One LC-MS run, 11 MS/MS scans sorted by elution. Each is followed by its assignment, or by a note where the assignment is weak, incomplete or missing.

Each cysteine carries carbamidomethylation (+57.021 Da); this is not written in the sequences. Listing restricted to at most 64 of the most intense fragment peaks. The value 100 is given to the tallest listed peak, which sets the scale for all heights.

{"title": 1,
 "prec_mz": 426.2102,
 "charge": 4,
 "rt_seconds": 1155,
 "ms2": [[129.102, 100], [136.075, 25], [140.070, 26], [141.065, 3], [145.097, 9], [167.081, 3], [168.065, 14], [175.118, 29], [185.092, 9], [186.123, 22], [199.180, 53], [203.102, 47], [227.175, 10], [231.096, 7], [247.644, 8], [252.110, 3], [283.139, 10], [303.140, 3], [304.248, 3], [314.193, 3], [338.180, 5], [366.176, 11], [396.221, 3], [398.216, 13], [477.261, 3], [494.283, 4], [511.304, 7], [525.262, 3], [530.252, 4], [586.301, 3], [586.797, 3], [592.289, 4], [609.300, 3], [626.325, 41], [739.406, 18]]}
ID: TEDGKLTANYDYRR
Conf.: 0.90
Molecular formula: C72H112N22O26
Share of listed intensity explained: 27%
Fragment matches: imm Y at 136.075, y1 at 175.118, a2 at 203.102, b2 at 231.096, y3^2+ at 247.644, y2-NH3 at 314.193, y3-NH3 at 477.261, y3 at 494.283, y9^2+ at 586.301, y4-NH3 at 592.289, y4 at 609.300

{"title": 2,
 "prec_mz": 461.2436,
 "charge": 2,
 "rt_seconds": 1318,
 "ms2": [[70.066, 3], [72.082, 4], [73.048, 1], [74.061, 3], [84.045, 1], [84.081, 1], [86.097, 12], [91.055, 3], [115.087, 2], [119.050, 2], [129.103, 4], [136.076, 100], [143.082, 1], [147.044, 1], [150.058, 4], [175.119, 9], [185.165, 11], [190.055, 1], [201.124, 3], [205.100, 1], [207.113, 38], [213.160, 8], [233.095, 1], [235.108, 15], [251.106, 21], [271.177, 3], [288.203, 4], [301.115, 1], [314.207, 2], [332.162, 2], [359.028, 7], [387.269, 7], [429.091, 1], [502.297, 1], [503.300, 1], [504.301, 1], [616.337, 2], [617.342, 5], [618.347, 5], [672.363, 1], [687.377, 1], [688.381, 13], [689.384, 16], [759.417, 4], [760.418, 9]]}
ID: YAANDVLR
Conf.: 0.99
Molecular formula: C40H64N12O13
Share of listed intensity explained: 65%
Fragment matches: imm V at 72.082, imm L/I at 86.097, AA-CO internal at 115.087, imm Y at 136.076, AA internal at 143.082, y1 at 175.119, VL-CO internal at 185.165, a2 at 207.113, VL internal at 213.160, b2 at 235.108, y2-NH3 at 271.177, y2 at 288.203, AND internal at 301.115, y3 at 387.269, y4 at 502.297, y5 at 616.337, y6 at 687.377

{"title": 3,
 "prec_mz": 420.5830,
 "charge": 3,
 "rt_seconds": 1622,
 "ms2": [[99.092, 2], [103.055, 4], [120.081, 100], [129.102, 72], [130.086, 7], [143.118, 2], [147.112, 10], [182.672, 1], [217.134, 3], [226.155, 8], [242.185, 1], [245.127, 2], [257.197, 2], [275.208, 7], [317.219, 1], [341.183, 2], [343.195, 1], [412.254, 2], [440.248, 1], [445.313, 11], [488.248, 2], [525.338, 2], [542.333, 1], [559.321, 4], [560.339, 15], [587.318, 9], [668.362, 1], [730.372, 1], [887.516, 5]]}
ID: FPKDVLDGLKK
Conf.: 0.99
Molecular formula: C59H98N14O16
Share of listed intensity explained: 94%
Fragment matches: imm F at 120.081, y1-H2O at 129.102, y1-NH3 at 130.086, y1 at 147.112, a2 at 217.134, PK internal at 226.155, LK internal at 242.185, b2 at 245.127, y2-H2O at 257.197, y2 at 275.208, PKD internal at 341.183, KDV internal at 343.195, PKDV internal at 440.248, y4 at 445.313, b4 at 488.248, y5-H2O at 542.333, a5 at 559.321, y5 at 560.339, b5 at 587.318, PKDVLD internal at 668.362, y8 at 887.516

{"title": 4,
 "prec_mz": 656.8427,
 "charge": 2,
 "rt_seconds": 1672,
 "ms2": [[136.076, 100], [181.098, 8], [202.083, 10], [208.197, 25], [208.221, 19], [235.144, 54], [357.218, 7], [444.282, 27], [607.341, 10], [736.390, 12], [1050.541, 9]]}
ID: VYSNIEYPTVK
Conf.: 0.90
Molecular formula: C61H93N13O19
Share of listed intensity explained: 79%
Fragment matches: imm Y at 136.076, SN internal at 202.083, a2 at 235.144, y4 at 444.282, y5 at 607.341, y6 at 736.390, y9 at 1050.541

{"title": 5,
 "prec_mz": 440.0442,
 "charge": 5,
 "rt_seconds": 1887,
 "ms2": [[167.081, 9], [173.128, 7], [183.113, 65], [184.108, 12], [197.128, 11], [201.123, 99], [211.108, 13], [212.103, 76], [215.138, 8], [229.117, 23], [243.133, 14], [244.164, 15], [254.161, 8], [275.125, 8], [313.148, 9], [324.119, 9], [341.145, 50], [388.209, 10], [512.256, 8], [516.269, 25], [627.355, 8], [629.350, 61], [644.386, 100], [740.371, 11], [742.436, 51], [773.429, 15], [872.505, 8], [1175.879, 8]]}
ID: LHHQLIPNEIEVEPRFPK
Conf.: 0.90
Molecular formula: C101H158N28O27
Share of listed intensity explained: 46%
Fragment matches: y2 at 244.164, PNE internal at 341.145, b3 at 388.209, b4 at 516.269, y5-NH3 at 627.355, b5 at 629.350, y5 at 644.386, b6 at 742.436, y6 at 773.429, y7 at 872.505

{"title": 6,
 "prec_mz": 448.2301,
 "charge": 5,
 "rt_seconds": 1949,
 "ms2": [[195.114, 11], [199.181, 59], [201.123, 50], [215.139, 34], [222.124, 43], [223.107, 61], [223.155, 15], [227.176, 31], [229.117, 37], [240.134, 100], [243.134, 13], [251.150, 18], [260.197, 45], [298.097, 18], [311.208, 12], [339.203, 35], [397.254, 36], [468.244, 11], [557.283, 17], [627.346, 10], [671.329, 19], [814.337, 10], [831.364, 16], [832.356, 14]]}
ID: IEKVEILRDFYCNCHIK
Conf.: 0.90
Molecular formula: C99H157N27O28S2
Share of listed intensity explained: 27%
Fragment matches: a2 at 215.139, b2 at 243.134, y2 at 260.197, y3 at 397.254, y4 at 557.283, y5 at 671.329, y6-NH3 at 814.337, y6 at 831.364

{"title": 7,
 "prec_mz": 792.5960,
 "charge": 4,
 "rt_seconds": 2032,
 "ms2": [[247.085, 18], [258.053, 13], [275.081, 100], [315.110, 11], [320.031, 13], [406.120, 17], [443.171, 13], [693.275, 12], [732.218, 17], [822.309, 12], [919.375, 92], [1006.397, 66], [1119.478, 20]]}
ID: NCMPACNILKDKWCEQLSPECCPTR
Conf.: 0.90
Molecular formula: C129H207N39O42S6
Share of listed intensity explained: 87%
Fragment matches: a2 at 247.085, b2-NH3 at 258.053, b2 at 275.081, b3 at 406.120, y5 at 693.275, y6 at 822.309, y7 at 919.375, y8 at 1006.397, y9 at 1119.478

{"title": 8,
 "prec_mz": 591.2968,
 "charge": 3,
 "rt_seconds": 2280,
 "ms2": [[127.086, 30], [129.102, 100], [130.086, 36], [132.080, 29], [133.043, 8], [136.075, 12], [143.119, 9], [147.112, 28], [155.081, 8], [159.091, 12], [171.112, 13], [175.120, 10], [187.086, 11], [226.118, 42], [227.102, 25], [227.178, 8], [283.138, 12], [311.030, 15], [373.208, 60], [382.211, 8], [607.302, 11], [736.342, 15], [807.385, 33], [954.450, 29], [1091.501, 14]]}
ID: IGPQVWHFAEFSPEK
Conf.: 0.99
Molecular formula: C85H118N20O22
Share of listed intensity explained: 83%
Fragment matches: GP-CO internal at 127.086, y1-H2O at 129.102, y1-NH3 at 130.086, a2 at 143.119, y1 at 147.112, GP internal at 155.081, imm W at 159.091, b2 at 171.112, PQ internal at 226.118, PE internal at 227.102, GPQ internal at 283.138, y3 at 373.208, y5 at 607.302, y6 at 736.342, y7 at 807.385, y8 at 954.450, y9 at 1091.501

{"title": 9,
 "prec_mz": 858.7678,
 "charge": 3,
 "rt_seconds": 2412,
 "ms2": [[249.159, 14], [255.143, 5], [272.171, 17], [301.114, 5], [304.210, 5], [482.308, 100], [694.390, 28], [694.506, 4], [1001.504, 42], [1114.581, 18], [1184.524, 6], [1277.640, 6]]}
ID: TSKYQYLGENIYIGSYPDPIPR
Conf.: 0.90
Molecular formula: C119H176N28O36
Share of listed intensity explained: 88%
Fragment matches: y2-NH3 at 255.143, y2 at 272.171, GEN internal at 301.114, y4 at 482.308, y6 at 694.390, y9 at 1001.504, y10 at 1114.581, y11 at 1277.640

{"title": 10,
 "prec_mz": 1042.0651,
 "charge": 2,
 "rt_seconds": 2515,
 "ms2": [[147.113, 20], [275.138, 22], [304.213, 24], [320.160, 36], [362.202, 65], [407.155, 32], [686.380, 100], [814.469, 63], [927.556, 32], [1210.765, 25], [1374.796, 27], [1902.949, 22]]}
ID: GVYAGDFYGLLIKGPAVSGAK
Conf.: 0.90
Molecular formula: C98H151N23O27
Share of listed intensity explained: 74%
Fragment matches: y1 at 147.113, b3 at 320.160, y4 at 362.202, YAGD internal at 407.155, y8 at 686.380, y9 at 814.469, y10 at 927.556

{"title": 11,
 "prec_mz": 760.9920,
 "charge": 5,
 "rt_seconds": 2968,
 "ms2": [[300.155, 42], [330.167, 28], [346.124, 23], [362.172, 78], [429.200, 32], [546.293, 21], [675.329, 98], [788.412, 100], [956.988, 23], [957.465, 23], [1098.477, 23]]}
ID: FVDLAEIISELTSEEVISQTKEKIEDDKTHEPK
Conf.: 0.60
Fragment matches: DLA internal at 300.155, ISE internal at 330.167, SEE internal at 346.124, b3 at 362.172, DLAE internal at 429.200, b5 at 546.293, b6 at 675.329, b7 at 788.412, y16^2+ at 956.988

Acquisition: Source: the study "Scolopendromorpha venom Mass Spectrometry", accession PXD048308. Cleavage enzyme: trypsin. Acquisition was done on Q Exactive HF.